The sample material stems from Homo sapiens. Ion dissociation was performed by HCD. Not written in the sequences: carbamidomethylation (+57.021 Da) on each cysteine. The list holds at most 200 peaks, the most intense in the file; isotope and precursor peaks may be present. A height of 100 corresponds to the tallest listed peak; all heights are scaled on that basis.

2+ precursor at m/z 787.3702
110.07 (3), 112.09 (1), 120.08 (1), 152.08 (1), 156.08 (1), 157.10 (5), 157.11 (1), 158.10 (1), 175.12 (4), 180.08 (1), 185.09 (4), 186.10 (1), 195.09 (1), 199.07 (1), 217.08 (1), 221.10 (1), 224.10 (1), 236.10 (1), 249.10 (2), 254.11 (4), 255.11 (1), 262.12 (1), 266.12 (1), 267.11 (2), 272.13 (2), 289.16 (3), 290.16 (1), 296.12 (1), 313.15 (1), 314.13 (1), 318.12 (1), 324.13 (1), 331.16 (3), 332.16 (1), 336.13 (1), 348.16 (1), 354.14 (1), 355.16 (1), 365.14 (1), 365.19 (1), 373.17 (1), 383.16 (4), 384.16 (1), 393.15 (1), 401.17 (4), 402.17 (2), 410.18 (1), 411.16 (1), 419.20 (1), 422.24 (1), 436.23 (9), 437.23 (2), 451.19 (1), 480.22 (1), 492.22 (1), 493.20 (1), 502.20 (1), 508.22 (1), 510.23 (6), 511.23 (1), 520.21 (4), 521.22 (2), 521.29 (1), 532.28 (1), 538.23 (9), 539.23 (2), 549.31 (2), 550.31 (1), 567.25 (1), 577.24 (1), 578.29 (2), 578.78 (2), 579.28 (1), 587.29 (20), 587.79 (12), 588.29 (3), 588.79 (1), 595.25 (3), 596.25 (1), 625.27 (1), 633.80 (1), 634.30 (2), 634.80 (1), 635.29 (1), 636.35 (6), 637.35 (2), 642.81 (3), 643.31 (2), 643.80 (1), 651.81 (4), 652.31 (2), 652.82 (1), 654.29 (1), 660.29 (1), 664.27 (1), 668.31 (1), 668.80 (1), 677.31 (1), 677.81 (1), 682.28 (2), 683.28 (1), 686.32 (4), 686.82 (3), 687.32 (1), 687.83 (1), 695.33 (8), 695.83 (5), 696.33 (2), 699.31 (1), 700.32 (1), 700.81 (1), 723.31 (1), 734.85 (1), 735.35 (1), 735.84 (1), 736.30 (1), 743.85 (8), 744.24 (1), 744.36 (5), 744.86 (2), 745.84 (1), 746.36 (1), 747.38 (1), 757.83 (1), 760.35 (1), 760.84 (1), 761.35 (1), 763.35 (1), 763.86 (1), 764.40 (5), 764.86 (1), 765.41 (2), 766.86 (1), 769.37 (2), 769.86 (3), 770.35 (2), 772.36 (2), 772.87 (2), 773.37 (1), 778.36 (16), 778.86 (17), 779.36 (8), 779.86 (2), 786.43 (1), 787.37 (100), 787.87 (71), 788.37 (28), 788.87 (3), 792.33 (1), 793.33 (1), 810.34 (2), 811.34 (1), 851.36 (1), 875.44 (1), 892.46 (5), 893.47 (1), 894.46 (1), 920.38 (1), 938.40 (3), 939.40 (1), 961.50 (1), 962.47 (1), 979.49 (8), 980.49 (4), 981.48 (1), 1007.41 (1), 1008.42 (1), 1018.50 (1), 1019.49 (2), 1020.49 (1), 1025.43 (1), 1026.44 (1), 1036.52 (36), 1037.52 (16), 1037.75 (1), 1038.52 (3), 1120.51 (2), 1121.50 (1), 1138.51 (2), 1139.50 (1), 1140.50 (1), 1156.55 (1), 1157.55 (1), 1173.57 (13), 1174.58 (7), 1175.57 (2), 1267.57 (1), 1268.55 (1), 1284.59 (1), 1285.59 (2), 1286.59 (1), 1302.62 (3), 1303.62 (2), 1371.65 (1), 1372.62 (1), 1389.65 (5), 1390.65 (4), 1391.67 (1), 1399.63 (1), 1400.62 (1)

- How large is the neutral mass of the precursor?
  By the relation M = (m/z − 1.00728) × 2, M is 1572.726 Da.

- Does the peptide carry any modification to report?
  Modifications to report: none.

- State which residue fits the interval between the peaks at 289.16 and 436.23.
  That is a gap of 147.07, so it matches phenylalanine (F) (residue mass 147.07).

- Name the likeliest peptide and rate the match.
  SPSEHGSQQSIFNR
Confidence in the match: near certain
Close rivals: none in contention

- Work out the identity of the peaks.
  175.12 y_1+ | 289.16 y_2+ | 436.23 y_3+ | 549.31 y_4+ | 636.35 y_5+ | 764.40 y_6+ | 892.46 y_7+ | 979.49 y_8+ | 1036.52 y_9+ | 1173.57 y_10+ | 587.29 y_10++ | 1302.62 y_11+ | 651.81 y_11++ | 1389.65 y_12+ | 695.33 y_12++ | 743.85 y_13++ | 185.09 b_2+ | 272.13 b_3+ | 401.17 b_4+ | 538.23 b_5+ | 595.25 b_6+ | 682.28 b_7+ | 810.34 b_8+ | 938.40 b_9+ | 1025.43 b_10+ | 1138.51 b_11+ | 1285.59 b_12+ | 1399.63 b_13+ | 157.11 y_1-H2O+ | 419.20 y_3-NH3+ | 532.28 y_4-NH3+ | 747.38 y_6-NH3+ | 875.44 y_7-NH3+ | 962.47 y_8-NH3+ | 1018.50 y_9-H2O+ | 1019.49 y_9-NH3+ | 1156.55 y_10-NH3+ | 578.29 y_10-H2O++ | 578.78 y_10-NH3++ | 642.81 y_11-H2O++ | 1371.65 y_12-H2O+ | 1372.62 y_12-NH3+ | 686.32 y_12-H2O++ | 734.85 y_13-H2O++ | 735.35 y_13-NH3++ | 254.11 b_3-H2O+ | 383.16 b_4-H2O+ | 520.21 b_5-H2O+ | 577.24 b_6-H2O+ | 664.27 b_7-H2O+ | 792.33 b_8-H2O+ | 920.38 b_9-H2O+ | 1120.51 b_11-H2O+ | 1267.57 b_12-H2O+ | 1268.55 b_12-NH3+ | 157.10 a_2+ | 373.17 a_4+ | 510.23 a_5+ | 567.25 a_6+ | 654.29 a_7+ | 778.36 p-H2O++ | 778.86 p-NH3++ | 787.37 p++ | 195.09 int(HG) | 199.07 int(SE-H2O) | 217.08 int(SE) | 249.10 int(EH-H2O) | 262.12 int(FN) | 267.11 int(EH) | 296.12 int(PSE-H2O) | 314.13 int(PSE) | 324.13 int(EHG) | 336.13 int(SEH-H2O) | 354.14 int(SEH) | 410.18 int(HGSQ) | 508.22 int(PSEHG) | 110.07 imm. H | 112.09 imm. R-NH3 | 120.08 imm. F | 158.10 a_2+ M+1 | 186.10 b_2+ M+1 | 255.11 b_3-H2O+ M+1 | 290.16 y_2+ M+1 | 384.16 b_4-H2O+ M+1 | 437.23 y_3+ M+1 | 511.23 a_5+ M+1 | 521.22 b_5-H2O+ M+1 | 539.23 b_5+ M+1 | 550.31 y_4+ M+1 | 579.28 y_10-NH3++ M+1 | 587.79 y_10++ M+1 | 588.29 y_10++ M+2 | 588.79 y_10++ M+3 | 596.25 b_6+ M+1 | 637.35 y_5+ M+1 | 643.31 y_11-H2O++ M+1 | 652.31 y_11++ M+1 | 652.82 y_11++ M+2 | 683.28 b_7+ M+1 | 686.82 y_12-H2O++ M+1 | 687.32 y_12-H2O++ M+2 | 687.83 y_12-H2O++ M+3 | 695.83 y_12++ M+1 | 696.33 y_12++ M+2 | 735.84 y_13-NH3++ M+1 | 744.36 y_13++ M+1 | 744.86 y_13++ M+2 | 765.41 y_6+ M+1 | 779.36 p-NH3++ M+1 | 779.86 p-NH3++ M+2 | 787.87 p++ M+1 | 788.37 p++ M+2 | 788.87 p++ M+3 | 793.33 b_8-H2O+ M+1 | 811.34 b_8+ M+1 | 893.47 y_7+ M+1 | 939.40 b_9+ M+1 | 980.49 y_8+ M+1 | 1020.49 y_9-NH3+ M+1 | 1026.44 b_10+ M+1 | 1037.52 y_9+ M+1 | 1038.52 y_9+ M+2 | 1157.55 y_10-NH3+ M+1 | 1174.58 y_10+ M+1 | 1175.57 y_10+ M+2 | 1286.59 b_12+ M+1 | 1303.62 y_11+ M+1 | 1390.65 y_12+ M+1 | 1400.62 b_13+ M+1

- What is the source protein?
  Calpain-13 (CAPN13, Q6MZZ7), residues 495 to 508.

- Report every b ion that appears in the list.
  b2, b3, b4, b5, b6, b7, b8, b9, b10, b11, b12 and b13.